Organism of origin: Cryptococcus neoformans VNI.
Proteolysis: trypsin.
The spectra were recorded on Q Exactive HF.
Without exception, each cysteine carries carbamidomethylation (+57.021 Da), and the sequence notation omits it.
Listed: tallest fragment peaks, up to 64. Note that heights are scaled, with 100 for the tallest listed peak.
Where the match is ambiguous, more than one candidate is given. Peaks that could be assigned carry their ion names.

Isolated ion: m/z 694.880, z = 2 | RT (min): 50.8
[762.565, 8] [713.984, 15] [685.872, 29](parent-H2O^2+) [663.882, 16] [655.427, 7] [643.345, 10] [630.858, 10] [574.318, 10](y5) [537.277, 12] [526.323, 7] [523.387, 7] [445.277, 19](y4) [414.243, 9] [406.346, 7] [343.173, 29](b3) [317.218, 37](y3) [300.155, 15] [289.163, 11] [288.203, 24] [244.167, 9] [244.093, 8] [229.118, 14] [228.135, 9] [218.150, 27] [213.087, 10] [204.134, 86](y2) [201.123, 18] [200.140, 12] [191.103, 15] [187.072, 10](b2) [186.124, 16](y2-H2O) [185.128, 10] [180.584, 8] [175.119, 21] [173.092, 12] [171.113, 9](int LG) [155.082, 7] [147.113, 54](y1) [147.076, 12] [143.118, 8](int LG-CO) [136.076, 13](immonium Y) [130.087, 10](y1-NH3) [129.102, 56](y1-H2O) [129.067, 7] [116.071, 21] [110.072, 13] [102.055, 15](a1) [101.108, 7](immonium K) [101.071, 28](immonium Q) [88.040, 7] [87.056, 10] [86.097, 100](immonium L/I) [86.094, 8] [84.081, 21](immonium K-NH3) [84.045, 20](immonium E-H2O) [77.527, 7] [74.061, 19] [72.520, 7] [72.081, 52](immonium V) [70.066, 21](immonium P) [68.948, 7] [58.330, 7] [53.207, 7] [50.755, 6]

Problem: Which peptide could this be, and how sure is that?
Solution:
  EGRPVYIEQLGK: secure

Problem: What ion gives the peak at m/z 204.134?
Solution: What appears at m/z 204.134 is y2, namely the last 2 residues (GK), charge 1+.